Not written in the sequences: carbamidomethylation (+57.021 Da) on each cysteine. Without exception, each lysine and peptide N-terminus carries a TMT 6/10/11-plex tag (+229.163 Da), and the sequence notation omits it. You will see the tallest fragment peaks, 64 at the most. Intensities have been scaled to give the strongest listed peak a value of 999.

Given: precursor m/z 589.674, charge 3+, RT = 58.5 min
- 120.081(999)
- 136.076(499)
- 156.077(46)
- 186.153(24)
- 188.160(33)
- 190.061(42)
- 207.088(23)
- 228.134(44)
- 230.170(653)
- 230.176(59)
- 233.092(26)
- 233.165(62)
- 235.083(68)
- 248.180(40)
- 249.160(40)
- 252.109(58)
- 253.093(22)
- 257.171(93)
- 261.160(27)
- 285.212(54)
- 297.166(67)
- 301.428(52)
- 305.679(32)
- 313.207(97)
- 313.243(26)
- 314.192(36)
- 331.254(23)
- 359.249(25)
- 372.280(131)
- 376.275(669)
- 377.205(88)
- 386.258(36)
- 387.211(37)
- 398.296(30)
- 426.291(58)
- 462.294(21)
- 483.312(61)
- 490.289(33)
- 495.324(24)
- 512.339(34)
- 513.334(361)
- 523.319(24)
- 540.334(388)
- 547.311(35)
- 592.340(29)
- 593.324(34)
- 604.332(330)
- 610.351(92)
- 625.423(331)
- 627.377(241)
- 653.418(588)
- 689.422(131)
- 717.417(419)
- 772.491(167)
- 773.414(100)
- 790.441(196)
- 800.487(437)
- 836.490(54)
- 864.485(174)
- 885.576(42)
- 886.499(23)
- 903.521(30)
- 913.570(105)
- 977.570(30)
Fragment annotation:
120.081,imm F
136.076,imm Y
228.134,int. IGG
230.170,intact tag
233.165,int. LF-CO
252.109,int. NH
257.171,y2++
261.160,int. LF
305.679,y3-NH3++
314.192,y3++
359.249,y1-NH3
376.275,y1
377.205,b1
387.211,y4-NH3++
426.291,b2-CH4SO
462.294,a2
483.312,b3-CH4SO
490.289,b2
495.324,y2-H2O
513.334,y2
540.334,b4-CH4SO
547.311,b3
604.332,b4
610.351,y3-NH3
627.377,y3
653.418,b5-CH4SO
689.422,a5
717.417,b5
773.414,y4-NH3
790.441,y4
800.487,b6-CH4SO
836.490,a6
864.485,b6
886.499,y5-NH3
903.521,y5
913.570,b7-CH4SO
977.570,b7
Call: M(ox)IGGLFIYNHK [99%]
Mods: oxidation on M1
Chemical formula: C77[13C]8H133N17[15N]2O19S
Protein's organism: Mus musculus
Measured neutral mass: 1766.000 Da
Residues the ladder does not order: none

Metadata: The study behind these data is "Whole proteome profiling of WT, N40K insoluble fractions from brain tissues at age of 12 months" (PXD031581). Sample from Mus musculus. Proteins were proteolysed with trypsin. Recorded with HCD fragmentation (instrument: Q Exactive HF).